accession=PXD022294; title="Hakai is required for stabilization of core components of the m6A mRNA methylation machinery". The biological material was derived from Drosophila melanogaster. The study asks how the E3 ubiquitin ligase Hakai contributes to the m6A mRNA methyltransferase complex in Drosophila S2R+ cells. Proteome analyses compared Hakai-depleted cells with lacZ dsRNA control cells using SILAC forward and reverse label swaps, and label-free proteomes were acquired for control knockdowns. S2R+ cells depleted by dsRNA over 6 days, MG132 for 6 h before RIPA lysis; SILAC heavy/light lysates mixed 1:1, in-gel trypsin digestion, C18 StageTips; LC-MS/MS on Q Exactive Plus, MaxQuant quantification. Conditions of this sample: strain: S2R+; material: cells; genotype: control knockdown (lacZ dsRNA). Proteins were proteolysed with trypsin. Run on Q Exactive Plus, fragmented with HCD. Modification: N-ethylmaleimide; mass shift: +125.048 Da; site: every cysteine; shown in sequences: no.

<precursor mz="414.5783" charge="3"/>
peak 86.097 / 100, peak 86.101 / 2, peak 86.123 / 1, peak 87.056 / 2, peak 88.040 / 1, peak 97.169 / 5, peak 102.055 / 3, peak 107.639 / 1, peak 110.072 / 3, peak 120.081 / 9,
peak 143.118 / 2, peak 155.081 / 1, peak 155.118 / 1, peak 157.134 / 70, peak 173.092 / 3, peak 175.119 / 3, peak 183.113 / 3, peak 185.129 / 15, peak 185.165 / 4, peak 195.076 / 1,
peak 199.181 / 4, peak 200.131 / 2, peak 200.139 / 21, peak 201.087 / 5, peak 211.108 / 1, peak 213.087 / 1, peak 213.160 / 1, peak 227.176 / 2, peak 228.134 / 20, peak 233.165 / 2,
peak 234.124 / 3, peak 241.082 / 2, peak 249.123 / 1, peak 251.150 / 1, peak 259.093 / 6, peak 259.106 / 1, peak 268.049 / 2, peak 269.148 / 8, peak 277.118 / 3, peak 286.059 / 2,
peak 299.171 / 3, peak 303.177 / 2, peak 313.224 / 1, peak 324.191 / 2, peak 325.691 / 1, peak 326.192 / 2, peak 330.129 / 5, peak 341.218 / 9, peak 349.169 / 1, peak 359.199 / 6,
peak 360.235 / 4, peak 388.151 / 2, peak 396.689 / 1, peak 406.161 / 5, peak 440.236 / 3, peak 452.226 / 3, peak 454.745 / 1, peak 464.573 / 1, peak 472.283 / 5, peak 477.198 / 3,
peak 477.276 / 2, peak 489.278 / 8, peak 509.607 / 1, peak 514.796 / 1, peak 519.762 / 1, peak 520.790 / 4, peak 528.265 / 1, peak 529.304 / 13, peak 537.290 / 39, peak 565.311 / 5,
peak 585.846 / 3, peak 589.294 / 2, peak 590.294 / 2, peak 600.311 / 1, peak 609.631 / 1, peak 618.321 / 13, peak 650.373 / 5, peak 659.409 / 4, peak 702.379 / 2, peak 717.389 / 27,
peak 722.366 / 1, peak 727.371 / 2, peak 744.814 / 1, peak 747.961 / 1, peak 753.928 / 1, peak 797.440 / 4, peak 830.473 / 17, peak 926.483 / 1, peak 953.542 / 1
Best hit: AINLIVEEGRK
Reliability: confident, 99%
Elemental formula: C54H96N16O17
Share of listed intensity explained: 66%
Source protein: Vinculin (Vinc, O46037)
Protein positions: 410-420
Species: Drosophila melanogaster
Precursor neutral mass: 1240.713 Da
Labelled peaks:
86.097 immonium L/I
87.056 immonium N
102.055 immonium E
157.134 a2
185.129 b2
185.165 int IV-CO
199.181 int LI-CO
200.139 int IN-CO
213.160 int IV
227.176 int LI
228.134 int IN
241.082 int EE-H2O
259.093 int EE
299.171 b3
341.218 int INL
359.199 y6++
360.235 y3
472.283 y8++
489.278 y4
520.790 y9-NH3++
529.304 y9++
585.846 y10++
600.311 y5-H2O
618.321 y5
717.389 y6
830.473 y7